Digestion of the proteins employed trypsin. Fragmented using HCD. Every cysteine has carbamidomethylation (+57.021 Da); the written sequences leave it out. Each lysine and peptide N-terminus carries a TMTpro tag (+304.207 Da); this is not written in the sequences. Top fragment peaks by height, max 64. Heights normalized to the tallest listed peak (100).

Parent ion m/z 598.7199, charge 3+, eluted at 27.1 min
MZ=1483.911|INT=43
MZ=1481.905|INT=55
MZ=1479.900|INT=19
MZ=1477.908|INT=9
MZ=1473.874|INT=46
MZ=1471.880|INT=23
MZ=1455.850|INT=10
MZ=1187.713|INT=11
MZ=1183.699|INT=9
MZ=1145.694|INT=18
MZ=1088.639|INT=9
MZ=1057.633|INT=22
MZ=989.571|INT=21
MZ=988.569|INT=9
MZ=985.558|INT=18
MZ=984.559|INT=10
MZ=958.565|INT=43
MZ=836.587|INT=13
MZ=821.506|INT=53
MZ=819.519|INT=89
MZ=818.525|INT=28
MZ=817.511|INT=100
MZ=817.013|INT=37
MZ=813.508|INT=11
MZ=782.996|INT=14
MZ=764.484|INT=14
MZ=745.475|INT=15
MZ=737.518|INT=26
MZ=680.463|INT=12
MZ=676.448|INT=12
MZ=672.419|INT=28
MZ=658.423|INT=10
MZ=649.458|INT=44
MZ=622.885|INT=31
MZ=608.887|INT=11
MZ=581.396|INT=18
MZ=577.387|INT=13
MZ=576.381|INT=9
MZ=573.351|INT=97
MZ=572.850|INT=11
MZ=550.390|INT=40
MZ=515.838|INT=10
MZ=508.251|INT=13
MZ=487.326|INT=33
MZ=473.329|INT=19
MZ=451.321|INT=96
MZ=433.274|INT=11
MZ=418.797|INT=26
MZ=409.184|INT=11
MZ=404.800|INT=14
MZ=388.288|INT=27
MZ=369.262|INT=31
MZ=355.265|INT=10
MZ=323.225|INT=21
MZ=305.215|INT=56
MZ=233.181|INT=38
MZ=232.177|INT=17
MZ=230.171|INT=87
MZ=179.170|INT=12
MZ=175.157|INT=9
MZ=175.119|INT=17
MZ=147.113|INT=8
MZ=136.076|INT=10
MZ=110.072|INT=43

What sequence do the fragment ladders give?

Precursor m/z = 598.7199, charge = 3+, neutral mass = 1793.138 Da.

y series read C-terminus first; origin at water plus a proton (19.018):
y1 451.321: +432.303 = K(+304.21)
y2 550.390: +99.069 = V
y3 649.458: +99.068 = V
y4 764.484: +115.026 = D
y5 821.506: +57.022 = G
y6 958.565: +137.059 = H
y7 1057.633: +99.068 = V
From the last y ion to the intact peptide (MH+): 736.51 = K(+304.21) with the terminal +304.21

The b ions, taken from the N-terminus, build up from a proton (1.007):
b1 737.518: +736.511 = K(+304.21) with the terminal +304.21
b2 836.587: +99.069 = V
b ion 1145.694: +309.107 = an unread stretch
Going from the last b ion to the whole peptide (MH+ minus water): 630.44 = an unread stretch

This spectrum was matched to KVHGDVVK, which has a computed mass of 1793.134 Da.

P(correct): 99%
Fragment matches:
m/z 110.072: Imm-H
m/z 305.215: tag ion
m/z 369.262: b1++
m/z 409.184: int VHGD
m/z 418.797: b2++
m/z 451.321: y1
m/z 487.326: b3++
m/z 515.838: b4++
m/z 550.390: y2
m/z 573.351: b5++
m/z 622.885: b6++
m/z 649.458: y3
m/z 672.419: b7++
m/z 737.518: b1
m/z 764.484: y4
m/z 821.506: y5
m/z 836.587: b2
m/z 958.565: y6
m/z 1057.633: y7
m/z 1145.694: b5